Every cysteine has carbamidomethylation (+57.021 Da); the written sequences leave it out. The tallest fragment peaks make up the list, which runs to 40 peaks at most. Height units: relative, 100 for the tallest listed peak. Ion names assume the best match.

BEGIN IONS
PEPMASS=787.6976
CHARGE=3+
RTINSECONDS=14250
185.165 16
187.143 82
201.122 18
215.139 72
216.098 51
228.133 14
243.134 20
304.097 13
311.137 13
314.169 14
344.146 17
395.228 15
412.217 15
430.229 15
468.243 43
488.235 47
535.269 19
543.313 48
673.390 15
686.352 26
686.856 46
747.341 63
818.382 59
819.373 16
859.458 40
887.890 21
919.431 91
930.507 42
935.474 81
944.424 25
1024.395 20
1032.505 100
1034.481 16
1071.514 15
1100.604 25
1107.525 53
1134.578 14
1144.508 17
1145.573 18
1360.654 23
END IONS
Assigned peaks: {"y3 +FTK": 395.228, "y8": 935.474, "y8++": 468.243, "y10 +GD": 1107.525, "y9-H2O": 1032.505, "b10-H2O": 1024.395, "internal PSNI": 412.217}
Assignment: YAGYEQADGSVIGDPSNIEFTK - 0.60
Neutral mass: 2360.071 Da
Probably co-isolated: TITNILTAPDSSWR (2+, m/z 787.91): b2 215.139, b4 430.229, b5 543.313, y6 747.341, y7 818.382, y8 919.431

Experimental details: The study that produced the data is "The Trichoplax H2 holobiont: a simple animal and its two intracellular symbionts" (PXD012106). Material from Trichoplax sp. H2 was analysed. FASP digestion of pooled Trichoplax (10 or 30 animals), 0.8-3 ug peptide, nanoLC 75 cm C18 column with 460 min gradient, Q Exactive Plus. Sample conditions: material: whole animals. The digestion used trypsin. These are HCD spectra.